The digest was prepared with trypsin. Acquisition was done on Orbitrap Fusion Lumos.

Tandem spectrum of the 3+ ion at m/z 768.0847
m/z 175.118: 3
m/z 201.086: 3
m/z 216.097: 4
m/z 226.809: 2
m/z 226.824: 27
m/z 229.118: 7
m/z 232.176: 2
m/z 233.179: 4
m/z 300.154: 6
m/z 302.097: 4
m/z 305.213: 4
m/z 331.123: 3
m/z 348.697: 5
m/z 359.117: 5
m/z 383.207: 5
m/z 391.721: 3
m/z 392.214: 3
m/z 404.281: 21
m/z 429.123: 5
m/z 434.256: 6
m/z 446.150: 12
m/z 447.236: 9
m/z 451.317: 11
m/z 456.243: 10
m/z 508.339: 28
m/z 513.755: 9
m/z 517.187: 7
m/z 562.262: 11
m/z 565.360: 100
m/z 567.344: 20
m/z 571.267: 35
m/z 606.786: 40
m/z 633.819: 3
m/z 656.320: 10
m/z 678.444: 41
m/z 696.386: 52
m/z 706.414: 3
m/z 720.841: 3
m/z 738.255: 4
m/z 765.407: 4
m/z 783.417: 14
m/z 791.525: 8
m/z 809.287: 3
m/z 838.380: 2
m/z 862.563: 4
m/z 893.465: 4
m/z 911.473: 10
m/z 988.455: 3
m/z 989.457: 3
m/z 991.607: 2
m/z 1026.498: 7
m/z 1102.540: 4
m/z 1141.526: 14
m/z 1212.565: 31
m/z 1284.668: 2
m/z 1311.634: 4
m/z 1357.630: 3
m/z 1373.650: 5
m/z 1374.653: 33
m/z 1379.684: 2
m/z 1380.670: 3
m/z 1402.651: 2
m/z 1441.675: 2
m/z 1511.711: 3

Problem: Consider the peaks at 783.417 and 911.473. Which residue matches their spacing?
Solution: The residue matching the gap of 128.056 is glutamine (Q), residue mass 128.059.

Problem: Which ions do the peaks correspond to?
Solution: y3 = 565.360 | b3 = 696.386 | y4 = 678.444 | b8 = 1212.565 | y2 = 508.339 | b1 = 404.281 | b2 = 567.344 | b7 = 1141.526 | b4 = 783.417 | internal SQDD = 446.150 | y1 = 451.317 | b5 = 911.473 | y5 = 791.525 | internal VE = 229.118 | b6 = 1026.498 | internal AVE = 300.154 | internal QDD = 359.117 | internal DDA = 302.097 | b5-H2O = 893.465 | b4-H2O = 765.407 | b9 = 1311.634 | internal SQ = 216.097 | y6 = 862.563 | tag ion = 305.213 | b11 = 1511.711 | internal EA = 201.086 | internal SQD = 331.123 | y7 = 991.607

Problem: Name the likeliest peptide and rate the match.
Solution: [TMTpro]-VYESQDDAVEAILGGK[TMTpro] (confident, 99%)

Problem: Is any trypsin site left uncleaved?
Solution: The peptide contains none.